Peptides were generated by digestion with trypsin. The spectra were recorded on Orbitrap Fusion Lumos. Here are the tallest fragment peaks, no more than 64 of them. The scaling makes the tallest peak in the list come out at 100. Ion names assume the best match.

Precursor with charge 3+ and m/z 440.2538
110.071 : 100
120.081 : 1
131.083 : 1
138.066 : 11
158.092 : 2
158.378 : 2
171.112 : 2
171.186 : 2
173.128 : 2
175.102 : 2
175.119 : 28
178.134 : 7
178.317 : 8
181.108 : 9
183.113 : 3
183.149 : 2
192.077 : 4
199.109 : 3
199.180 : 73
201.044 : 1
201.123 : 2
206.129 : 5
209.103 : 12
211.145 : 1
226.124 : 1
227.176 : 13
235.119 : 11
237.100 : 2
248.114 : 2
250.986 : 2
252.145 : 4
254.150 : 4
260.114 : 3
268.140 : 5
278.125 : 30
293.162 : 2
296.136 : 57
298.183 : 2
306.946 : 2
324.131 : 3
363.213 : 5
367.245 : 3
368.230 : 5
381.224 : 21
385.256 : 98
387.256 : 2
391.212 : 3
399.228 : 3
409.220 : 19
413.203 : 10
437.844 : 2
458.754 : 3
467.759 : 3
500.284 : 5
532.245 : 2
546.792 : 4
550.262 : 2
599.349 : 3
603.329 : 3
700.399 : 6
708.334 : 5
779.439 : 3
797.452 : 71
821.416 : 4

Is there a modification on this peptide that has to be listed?
Negative.

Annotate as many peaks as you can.
m/z 110.071: H immonium
m/z 385.256: y3
m/z 199.180: a2
m/z 797.452: y7
m/z 296.136: int. SAH
m/z 278.125: int. SAH-H2O
m/z 175.119: y1
m/z 409.220: int. LSAH
m/z 227.176: b2
m/z 209.103: int. AH
m/z 235.119: int. HP
m/z 413.203: int. PTVD
m/z 181.108: int. AH-CO
m/z 700.399: y6
m/z 368.230: y3-NH3
m/z 500.284: y4
m/z 546.792: y10 2+
m/z 199.109: int. PT
m/z 458.754: b9-H2O 2+
m/z 599.349: y5
m/z 467.759: b9 2+
m/z 367.245: y3-H2O
m/z 183.113: int. LS-H2O
m/z 399.228: y7 2+
m/z 603.329: y11 2+
m/z 779.439: y7-H2O
m/z 173.128: int. LS-CO
m/z 171.112: int. PT-CO
m/z 201.123: int. LS
m/z 183.149: int. PL-CO
m/z 158.092: y1-NH3
m/z 211.145: int. PL

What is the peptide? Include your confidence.
ILSAHPTVDPLR
ID confidence: 99%
Next best: -